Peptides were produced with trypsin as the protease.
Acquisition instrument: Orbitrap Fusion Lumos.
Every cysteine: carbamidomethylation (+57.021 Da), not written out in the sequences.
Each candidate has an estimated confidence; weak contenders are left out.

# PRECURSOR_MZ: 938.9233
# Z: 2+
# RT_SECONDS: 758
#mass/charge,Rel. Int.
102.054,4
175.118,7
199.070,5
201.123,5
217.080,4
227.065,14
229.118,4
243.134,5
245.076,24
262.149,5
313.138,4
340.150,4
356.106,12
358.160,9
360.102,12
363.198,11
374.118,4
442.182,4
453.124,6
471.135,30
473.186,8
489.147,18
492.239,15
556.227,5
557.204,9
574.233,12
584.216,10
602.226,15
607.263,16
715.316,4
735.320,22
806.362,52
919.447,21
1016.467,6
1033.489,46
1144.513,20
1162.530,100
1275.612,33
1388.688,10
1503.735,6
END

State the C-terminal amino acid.
R = arginine.

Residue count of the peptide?
16 residues in total.

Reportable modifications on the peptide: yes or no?
Modifications to report: none.

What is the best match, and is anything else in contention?
  EDEDLIENLAQDETSR	almost certain

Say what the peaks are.
175.118 y1 | 262.149 y2 | 363.198 y3 | 492.239 y4 | 607.263 y5 | 735.320 y6 | 806.362 y7 | 919.447 y8 | 1033.489 y9 | 1162.530 y10 | 1275.612 y11 | 1388.688 y12 | 1503.735 y13 | 245.076 b2 | 374.118 b3 | 489.147 b4 | 602.226 b5 | 715.316 b6 | 1016.467 y9-NH3 | 1144.513 y10-H2O | 227.065 b2-H2O | 356.106 b3-H2O | 471.135 b4-H2O | 584.216 b5-H2O | 102.054 a1 | 217.080 a2 | 574.233 a5 | 201.123 int. DL-CO | 229.118 int. DL | 243.134 int. IE | 340.150 int. EDL-H2O | 358.160 int. EDL | 360.102 int. DED | 473.186 int. DEDL

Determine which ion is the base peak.
For m/z 1162.530, the assignment is y10: the last 10 residues (ENLAQDETSR), charge 1+.

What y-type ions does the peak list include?
y1, y2, y3, y4, y5, y6, y7, y8, y9, y10, y11, y12 and y13.

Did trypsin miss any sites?
Zero missed sites.